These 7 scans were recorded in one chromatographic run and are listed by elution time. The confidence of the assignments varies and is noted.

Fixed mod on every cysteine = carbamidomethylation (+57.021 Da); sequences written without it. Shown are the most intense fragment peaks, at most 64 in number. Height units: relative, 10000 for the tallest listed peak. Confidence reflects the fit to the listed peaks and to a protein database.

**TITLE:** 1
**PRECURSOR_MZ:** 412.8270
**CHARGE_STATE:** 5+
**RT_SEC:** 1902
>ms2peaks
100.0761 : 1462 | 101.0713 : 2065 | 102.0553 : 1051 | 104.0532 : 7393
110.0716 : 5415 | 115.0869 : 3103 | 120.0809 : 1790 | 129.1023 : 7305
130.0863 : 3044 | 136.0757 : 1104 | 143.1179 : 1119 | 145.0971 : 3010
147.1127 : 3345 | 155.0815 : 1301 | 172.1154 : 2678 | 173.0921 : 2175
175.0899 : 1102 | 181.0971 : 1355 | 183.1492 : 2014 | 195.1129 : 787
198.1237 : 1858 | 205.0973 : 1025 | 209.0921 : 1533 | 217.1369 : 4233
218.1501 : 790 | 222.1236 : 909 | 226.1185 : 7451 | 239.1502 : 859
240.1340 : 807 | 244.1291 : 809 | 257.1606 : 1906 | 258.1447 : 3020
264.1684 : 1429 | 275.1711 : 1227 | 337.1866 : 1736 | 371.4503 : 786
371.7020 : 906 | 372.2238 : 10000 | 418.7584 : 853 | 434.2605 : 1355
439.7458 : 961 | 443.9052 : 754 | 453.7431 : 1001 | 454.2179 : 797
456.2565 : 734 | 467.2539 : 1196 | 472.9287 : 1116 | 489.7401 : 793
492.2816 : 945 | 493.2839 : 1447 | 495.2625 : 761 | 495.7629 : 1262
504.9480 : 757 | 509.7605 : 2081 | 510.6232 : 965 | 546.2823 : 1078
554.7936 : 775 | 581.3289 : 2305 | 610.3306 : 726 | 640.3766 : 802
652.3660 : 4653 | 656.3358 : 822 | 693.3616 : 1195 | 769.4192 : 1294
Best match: MLQRIEEHNAKQPLPQK
Match probability: 60%
Close rivals: -
Fragment annotation:
- y3, 372.2238
- imm. M, 104.0532
- y1-H2O, 129.1023
- imm. H, 110.0716
- a2, 217.1369
- y1, 147.1127
- y1-NH3, 130.0863
- y2-NH3, 258.1447
- imm. Q, 101.0713
- y2-H2O, 257.1606
- y2, 275.1711
- imm. E, 102.0553

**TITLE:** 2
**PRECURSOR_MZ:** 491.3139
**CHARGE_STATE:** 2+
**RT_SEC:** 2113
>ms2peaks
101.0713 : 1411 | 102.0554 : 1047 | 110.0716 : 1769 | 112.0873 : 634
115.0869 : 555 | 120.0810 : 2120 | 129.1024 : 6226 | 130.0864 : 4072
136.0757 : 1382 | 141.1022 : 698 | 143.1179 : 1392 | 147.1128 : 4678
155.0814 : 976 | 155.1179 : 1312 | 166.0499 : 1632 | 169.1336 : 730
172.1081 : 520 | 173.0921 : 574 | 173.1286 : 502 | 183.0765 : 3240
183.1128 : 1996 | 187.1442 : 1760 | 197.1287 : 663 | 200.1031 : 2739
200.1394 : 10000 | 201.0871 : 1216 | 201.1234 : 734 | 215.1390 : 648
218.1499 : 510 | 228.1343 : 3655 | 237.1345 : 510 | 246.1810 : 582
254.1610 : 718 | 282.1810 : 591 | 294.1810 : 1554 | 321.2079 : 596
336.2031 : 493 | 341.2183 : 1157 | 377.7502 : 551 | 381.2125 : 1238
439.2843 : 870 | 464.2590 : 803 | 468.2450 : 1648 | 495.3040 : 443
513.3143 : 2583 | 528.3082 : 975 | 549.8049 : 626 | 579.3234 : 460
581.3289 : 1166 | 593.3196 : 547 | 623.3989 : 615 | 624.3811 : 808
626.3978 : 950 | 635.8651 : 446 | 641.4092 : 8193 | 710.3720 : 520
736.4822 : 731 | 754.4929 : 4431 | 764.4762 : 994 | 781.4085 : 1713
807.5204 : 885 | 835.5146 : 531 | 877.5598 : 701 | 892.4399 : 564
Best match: NLLPRVAAK
Match probability: 99%
Close rivals: -
Modified residues: none
Molecular formula: C44H80N14O11
Explained intensity: 51%
Bonds covered: 4 of 8
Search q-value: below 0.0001
Source protein: Electron transfer flavoprotein subunit alpha, mitochondrial (Etfa, Q99LC5)
Fragment annotation:
- a2, 200.1394
- y6, 641.4092
- y1-H2O, 129.1024
- y1, 147.1128
- y7, 754.4929
- y1-NH3, 130.0864
- b2, 228.1343
- b3, 341.2183
- b7, 764.4762
- a8, 807.5204
- y6-NH3, 624.3811
- y2-NH3, 201.1234
- a7, 736.4822
- int PR, 254.1610
- imm. R-NH3, 112.0873
- y6(2+), 321.2079
- y7(2+), 377.7502
- b8, 835.5146
- y2, 218.1499
- int PRVAA, 495.3040

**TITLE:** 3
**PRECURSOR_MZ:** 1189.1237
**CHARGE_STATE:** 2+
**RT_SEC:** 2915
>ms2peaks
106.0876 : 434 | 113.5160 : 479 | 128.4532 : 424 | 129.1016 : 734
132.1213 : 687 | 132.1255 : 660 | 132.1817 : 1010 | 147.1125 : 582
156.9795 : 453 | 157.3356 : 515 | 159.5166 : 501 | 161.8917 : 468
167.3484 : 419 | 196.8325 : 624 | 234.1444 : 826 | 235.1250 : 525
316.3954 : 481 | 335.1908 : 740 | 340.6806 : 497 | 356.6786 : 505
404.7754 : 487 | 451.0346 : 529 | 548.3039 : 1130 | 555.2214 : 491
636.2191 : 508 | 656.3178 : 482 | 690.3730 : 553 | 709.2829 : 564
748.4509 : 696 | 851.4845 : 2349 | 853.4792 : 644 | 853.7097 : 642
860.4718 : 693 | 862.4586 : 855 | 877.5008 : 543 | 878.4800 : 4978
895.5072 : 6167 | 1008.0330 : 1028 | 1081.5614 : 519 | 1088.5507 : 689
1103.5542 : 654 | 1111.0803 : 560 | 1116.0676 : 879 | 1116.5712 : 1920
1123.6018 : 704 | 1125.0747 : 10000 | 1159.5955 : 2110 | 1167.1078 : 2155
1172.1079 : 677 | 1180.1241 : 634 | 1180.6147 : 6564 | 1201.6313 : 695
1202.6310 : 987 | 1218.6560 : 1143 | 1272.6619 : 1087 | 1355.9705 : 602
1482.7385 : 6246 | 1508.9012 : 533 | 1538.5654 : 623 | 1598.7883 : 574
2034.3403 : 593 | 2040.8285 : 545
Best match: RIRAAPTEPPEAPEATAAGGVTSK
Match probability: 90%
Close rivals: -
Modified residues: none
Molecular formula: C101H169N31O35
Explained intensity: 54%
Bonds covered: 10 of 23
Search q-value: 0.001
Source protein: Triokinase/FMN cyclase (Tkfc, Q8VC30)
Fragment annotation:
- parent-NH3(2+), 1180.6147
- y16, 1482.7385
- b8, 895.5072
- b8-NH3, 878.4800
- y13, 1159.5955
- b23(2+) 13C, 1116.5712
- b11, 1218.6560
- y6, 548.3039
- b12-NH3, 1272.6619
- b11-NH3 13C, 1202.6310
- b23(2+), 1116.0676
- y10, 862.4586
- y2, 234.1444
- y3, 335.1908
- y1-H2O, 129.1016
- b7-H2O, 748.4509
- b11-NH3, 1201.6313
- y12, 1088.5507
- parent-H2O(2+), 1180.1241
- y1, 147.1125
- y23(2+), 1111.0803
- y8, 690.3730
- b8-H2O, 877.5008

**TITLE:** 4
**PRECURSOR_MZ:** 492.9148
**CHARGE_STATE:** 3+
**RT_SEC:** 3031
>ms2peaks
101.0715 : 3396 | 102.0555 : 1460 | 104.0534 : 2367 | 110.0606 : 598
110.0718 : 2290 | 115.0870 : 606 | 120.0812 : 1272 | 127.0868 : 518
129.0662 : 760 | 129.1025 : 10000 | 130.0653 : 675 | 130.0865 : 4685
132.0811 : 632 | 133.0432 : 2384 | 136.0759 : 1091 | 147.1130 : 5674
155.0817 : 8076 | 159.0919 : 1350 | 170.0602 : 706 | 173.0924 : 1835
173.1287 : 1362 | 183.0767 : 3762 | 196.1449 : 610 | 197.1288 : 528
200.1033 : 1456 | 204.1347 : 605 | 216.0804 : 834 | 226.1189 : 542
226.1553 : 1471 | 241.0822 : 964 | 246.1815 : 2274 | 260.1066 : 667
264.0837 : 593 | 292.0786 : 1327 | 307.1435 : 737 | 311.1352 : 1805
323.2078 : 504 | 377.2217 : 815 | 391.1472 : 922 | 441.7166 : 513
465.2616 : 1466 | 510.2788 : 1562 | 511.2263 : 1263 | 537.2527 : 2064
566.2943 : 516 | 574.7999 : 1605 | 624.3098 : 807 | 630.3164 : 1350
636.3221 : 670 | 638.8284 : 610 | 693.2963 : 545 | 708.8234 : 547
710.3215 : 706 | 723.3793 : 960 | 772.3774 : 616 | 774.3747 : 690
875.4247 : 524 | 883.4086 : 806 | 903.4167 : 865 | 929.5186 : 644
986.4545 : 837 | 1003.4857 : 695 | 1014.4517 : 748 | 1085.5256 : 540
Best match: EAQENRLVCMVK
Match probability: 99%
Close rivals: -
Modified residues: only the fixed ones
Molecular formula: C60H105N19O20S2
Explained intensity: 53%
Bonds covered: 8 of 11
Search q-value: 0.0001
Source protein: Kinesin family member 13B (Kif13b, A0A286YCV9)
Fragment annotation:
- y1-H2O, 129.1025
- y1, 147.1130
- y1-NH3, 130.0865
- b2-H2O, 183.0767
- imm. Q, 101.0715
- imm. C(cam), 133.0432
- imm. M, 104.0534
- y2, 246.1815
- y4, 537.2527
- a2, 173.0924
- b3-H2O, 311.1352
- y9(2+), 574.7999
- y8(2+), 510.2788
- a1, 102.0555
- y10-NH3(2+), 630.3164
- int VCM, 391.1472
- y3, 377.2217
- b6-H2O, 710.3215
- y5, 636.3221
- y10(2+), 638.8284

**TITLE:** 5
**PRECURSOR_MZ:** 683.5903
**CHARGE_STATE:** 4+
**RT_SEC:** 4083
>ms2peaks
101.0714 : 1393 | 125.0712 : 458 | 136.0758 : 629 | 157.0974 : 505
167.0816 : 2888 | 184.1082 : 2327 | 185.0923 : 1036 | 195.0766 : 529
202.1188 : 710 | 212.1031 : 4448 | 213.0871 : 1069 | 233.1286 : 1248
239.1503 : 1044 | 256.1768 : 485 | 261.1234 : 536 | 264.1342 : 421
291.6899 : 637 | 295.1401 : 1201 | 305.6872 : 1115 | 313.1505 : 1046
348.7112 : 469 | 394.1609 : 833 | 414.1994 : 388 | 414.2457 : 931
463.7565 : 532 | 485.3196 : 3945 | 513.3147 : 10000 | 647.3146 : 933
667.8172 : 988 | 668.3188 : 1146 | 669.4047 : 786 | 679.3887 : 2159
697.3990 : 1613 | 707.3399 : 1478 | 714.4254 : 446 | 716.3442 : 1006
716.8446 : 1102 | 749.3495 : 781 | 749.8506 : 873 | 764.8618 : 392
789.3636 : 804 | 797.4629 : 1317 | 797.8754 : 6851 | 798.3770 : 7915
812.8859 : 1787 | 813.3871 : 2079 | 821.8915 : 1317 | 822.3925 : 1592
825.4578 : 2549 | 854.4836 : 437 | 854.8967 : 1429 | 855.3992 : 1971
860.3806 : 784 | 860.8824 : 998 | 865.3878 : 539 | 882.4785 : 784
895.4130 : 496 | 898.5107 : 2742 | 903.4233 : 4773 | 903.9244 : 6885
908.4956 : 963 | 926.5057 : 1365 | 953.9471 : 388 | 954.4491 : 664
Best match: VRTGVPSQTPNPYANQRSMPRPDY
Match probability: 99%
Close rivals: -
Modified residues: none
Molecular formula: C117H183N37O37S
Explained intensity: 70%
Bonds covered: 14 of 23
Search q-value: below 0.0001
Source protein: Mucin-13 (Muc13, P19467)
Fragment annotation:
- b5, 513.3147
- y13(2+) 13C, 798.3770
- y15(2+) 13C, 903.9244
- y13(2+), 797.8754
- y15(2+), 903.4233
- a5, 485.3196
- a9, 898.5107
- b8, 825.4578
- b7-H2O, 679.3887
- y14(2+) 13C, 855.3992
- b7, 697.3990
- y14(2+), 854.8967
- imm. Q, 101.0714
- b9, 926.5057
- a8, 797.4629
- int PSQ-H2O, 295.1401
- y11(2+) 13C, 668.3188
- b6(2+), 305.6872
- int PSQ, 313.1505
- b2-NH3, 239.1503
- y11(2+), 667.8172
- b9-H2O, 908.4956
- y5, 647.3146
- b4, 414.2457
- y12(2+) 13C, 749.8506
- y3, 394.1609
- y13-NH3(2+), 789.3636
- a7, 669.4047
- y12(2+), 749.3495
- y16(2+) 13C, 954.4491
- imm. Y, 136.0758
- y7, 865.3878
- b9(2+), 463.7565
- b2, 256.1768
- int PSQT, 414.1994
- y16(2+), 953.9471

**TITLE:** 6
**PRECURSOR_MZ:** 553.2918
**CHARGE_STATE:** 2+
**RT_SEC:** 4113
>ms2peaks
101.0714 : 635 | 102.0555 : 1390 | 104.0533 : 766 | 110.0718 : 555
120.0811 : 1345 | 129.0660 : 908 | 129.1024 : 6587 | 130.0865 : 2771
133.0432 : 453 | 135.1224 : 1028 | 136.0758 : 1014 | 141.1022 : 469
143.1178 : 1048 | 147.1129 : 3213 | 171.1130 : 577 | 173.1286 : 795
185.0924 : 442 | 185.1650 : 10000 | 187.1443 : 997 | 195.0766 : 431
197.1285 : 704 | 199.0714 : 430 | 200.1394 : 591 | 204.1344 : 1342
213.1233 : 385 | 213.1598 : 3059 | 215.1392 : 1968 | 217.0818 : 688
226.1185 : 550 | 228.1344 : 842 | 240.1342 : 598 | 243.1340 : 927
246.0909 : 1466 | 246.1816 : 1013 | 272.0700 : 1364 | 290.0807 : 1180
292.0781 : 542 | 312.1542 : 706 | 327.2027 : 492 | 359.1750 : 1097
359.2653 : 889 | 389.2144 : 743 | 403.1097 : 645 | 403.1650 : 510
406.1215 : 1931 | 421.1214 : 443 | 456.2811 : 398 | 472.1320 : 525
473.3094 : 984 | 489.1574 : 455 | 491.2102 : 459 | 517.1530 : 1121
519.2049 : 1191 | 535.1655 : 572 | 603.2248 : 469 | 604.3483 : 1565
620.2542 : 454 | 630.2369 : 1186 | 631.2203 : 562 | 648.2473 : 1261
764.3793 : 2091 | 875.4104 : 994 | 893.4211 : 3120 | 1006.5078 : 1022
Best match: VLECMNLVK
Match probability: 99%
Close rivals: -
Modified residues: only the fixed ones
Molecular formula: C47H84N12O14S2
Explained intensity: 71%
Bonds covered: 8 of 8
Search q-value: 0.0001
Source protein: Protein mono-ADP-ribosyltransferase PARP14 (Parp14, Q2EMV9)
Fragment annotation:
- a2, 185.1650
- y1-H2O, 129.1024
- y1, 147.1129
- y7, 893.4211
- b2, 213.1598
- y1-NH3, 130.0865
- y6, 764.3793
- int LE-CO, 215.1392
- int CMN, 406.1215
- y5, 604.3483
- int MN, 246.0909
- imm. E, 102.0555
- int EC-H2O, 272.0700
- int CMNL, 519.2049
- int EC, 290.0807
- int MNL, 359.1750
- y8, 1006.5078
- y2, 246.1816
- y7-H2O, 875.4104
- y4, 473.3094
- int LE, 243.1340
- y3, 359.2653
- int NL, 228.1344
- imm. M, 104.0533
- int ECM-H2O, 403.1097
- int NL-CO, 200.1394
- int ECMN, 535.1655
- int CM, 292.0781
- int LEC, 403.1650
- int NLV, 327.2027
- imm. C(cam), 133.0432
- int ECM, 421.1214
- y4-NH3, 456.2811

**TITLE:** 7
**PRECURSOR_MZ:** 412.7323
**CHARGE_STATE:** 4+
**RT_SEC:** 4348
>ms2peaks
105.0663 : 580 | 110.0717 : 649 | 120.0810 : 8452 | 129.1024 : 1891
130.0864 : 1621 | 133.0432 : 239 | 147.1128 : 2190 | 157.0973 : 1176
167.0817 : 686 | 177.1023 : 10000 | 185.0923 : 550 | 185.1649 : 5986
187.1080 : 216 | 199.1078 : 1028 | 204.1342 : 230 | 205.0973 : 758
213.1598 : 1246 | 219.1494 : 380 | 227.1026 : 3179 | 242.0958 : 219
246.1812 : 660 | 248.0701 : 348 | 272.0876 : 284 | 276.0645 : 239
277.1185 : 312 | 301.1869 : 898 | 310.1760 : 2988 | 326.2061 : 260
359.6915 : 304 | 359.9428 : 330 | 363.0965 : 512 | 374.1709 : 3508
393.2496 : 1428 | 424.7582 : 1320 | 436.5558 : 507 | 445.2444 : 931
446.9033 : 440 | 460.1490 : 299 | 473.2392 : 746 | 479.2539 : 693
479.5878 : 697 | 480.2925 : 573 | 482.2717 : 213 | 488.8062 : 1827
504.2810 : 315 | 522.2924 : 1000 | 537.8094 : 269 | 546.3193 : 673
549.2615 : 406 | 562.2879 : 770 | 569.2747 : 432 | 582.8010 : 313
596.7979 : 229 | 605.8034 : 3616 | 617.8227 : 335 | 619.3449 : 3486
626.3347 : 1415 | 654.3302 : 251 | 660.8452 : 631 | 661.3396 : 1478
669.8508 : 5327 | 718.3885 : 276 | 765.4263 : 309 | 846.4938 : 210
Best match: VLPSCDLARRYGLK
Match probability: 90%
Close rivals: -
Modified residues: only the fixed ones
Molecular formula: C72H122N22O20S
Explained intensity: 35%
Bonds covered: 6 of 13
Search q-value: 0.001
Source protein: Dehydrogenase/reductase SDR family member 1 (Dhrs1, Q99L04)
Fragment annotation:
- a2, 185.1649
- y11(2+), 669.8508
- y1, 147.1128
- y1-H2O, 129.1024
- y8(2+), 488.8062
- y1-NH3, 130.0864
- y11-NH3(2+), 661.3396
- y10(2+), 626.3347
- b2, 213.1598
- y12(3+) 13C, 479.5878
- y12(3+), 479.2539
- y9(2+), 546.3193
- y11-H2O(2+), 660.8452
- y8-NH3(2+), 480.2925
- int SCD, 363.0965
- y11(3+), 446.9033
- y10-NH3(2+), 617.8227
- y12(4+) 13C, 359.9428
- y12(4+), 359.6915
- int PSCD, 460.1490
- y9-NH3(2+), 537.8094
- y8(3+), 326.2061
- imm. C(cam), 133.0432
- y7-NH3, 846.4938

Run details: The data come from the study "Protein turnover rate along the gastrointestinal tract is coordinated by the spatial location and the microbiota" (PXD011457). The origin of the sample is Mus musculus. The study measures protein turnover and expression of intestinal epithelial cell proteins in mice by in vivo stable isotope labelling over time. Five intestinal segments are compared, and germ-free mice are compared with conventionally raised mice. Conditions of this sample: fraction: SAX fraction pH 11. Proteolysis: trypsin. Fragmentation = HCD.